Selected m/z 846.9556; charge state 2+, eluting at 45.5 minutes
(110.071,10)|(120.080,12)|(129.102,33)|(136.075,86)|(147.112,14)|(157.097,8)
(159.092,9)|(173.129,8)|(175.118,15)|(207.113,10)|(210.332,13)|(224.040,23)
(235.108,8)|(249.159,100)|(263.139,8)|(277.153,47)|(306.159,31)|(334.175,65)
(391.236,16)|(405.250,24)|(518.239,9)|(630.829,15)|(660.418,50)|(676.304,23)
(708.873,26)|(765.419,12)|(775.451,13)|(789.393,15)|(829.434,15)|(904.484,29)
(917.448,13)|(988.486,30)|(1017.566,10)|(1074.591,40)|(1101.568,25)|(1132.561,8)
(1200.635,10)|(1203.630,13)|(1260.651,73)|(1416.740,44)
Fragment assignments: y1 147.112 | y3 391.236 | y5 660.418 | y7 904.484 | y8 1017.566 | y9 1074.591 | y10 1203.630 | y11 1260.651 | y11^2 630.829 | y13 1416.740 | y13^2 708.873 | y14^2 765.419 | b2 277.153 | b3 334.175 | y1-H2O 129.102 | a2 249.159 | internal GV 157.097 | Imm-F 120.080 | Imm-Y 136.075
Putative peptide: YIGVGEGIEDLRPFK - secure, 99%
Elemental formula: C78H121N19O23 | Matched intensity: 68% | Cleavages seen: 11 of 14 | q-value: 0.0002 | Order not fixed by the main ion series: E9-D10, L11-R12, P13-F14

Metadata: The sample was digested using trypsin. What were the spectra measured on? Q Exactive HF.